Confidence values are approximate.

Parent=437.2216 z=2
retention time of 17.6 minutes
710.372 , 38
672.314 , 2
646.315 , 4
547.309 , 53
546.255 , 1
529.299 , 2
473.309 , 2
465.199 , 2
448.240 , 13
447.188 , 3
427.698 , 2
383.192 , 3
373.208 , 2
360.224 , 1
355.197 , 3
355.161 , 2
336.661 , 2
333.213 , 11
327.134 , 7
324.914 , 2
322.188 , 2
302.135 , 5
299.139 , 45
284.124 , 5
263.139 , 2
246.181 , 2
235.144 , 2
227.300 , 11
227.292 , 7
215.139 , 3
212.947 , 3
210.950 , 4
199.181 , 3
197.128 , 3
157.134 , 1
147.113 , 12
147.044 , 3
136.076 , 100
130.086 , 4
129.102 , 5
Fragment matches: 136.076 -> immonium Y; 547.309 -> y5; 299.139 -> a2; 710.372 -> y6; 448.240 -> y4; 147.113 -> y1; 333.213 -> y3; 327.134 -> b2; 284.124 -> internal VDS-H2O; 129.102 -> y1-H2O; 302.135 -> internal VDS; 130.086 -> y1-NH3; 465.199 -> internal YVDS; 246.181 -> y2; 235.144 -> internal YV-CO; 529.299 -> y5-H2O; 263.139 -> internal YV
Rank 1: YYVDSVK (prob. 99%)
PTMs: none
Chemical formula: C41H60N8O13
Monoisotopic mass: 872.4280 Da
Precursor mass error: +0.8 ppm
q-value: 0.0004
Source protein: Immunoglobulin heavy variable 3-7 (IGHV3-7, P01780)
Organism: Homo sapiens
Measured neutral mass: 872.429 Da
Residues the ladder does not order: none

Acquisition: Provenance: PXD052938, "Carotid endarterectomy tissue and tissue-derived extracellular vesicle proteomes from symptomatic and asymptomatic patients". Species: Homo sapiens. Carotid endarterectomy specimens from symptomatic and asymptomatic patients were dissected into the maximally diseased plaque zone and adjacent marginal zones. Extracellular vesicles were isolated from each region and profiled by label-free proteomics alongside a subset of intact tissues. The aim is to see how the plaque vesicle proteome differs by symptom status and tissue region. The protease here was trypsin. Recorded with HCD fragmentation (instrument: Orbitrap Exploris 480).